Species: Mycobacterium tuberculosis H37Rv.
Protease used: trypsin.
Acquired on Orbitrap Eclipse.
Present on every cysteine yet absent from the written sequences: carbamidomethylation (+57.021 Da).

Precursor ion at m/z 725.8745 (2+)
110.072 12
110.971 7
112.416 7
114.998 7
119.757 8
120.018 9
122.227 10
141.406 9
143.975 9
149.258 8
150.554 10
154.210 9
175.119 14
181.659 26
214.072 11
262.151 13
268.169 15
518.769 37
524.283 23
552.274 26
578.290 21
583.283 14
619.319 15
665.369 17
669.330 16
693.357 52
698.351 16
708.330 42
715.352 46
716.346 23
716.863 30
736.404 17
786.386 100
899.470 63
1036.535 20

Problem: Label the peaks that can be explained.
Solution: 175.119 (y1 +R); 578.290 (y6); 715.352 (y7 +H); 786.386 (y8 +A); 899.470 (y9 +L); 1036.535 (y10 +H); 518.769 (y10(2+)); 583.283 (y11(2+) +E); 669.330 (y13(2+) +TA); 552.274 (b5); 665.369 (b6 +L); 736.404 (b7 +A); 268.169 (b3-H2O); 524.283 (a5); 716.863 (prec-H2O(2+)); 110.072 (Imm-H)

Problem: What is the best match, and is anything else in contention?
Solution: LTAEHLAHSGSTAR (confidence 0.99)

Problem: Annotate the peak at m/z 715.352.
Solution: The m/z 715.352 peak is y7, meaning the last 7 residues (HSGSTAR), charge 1+.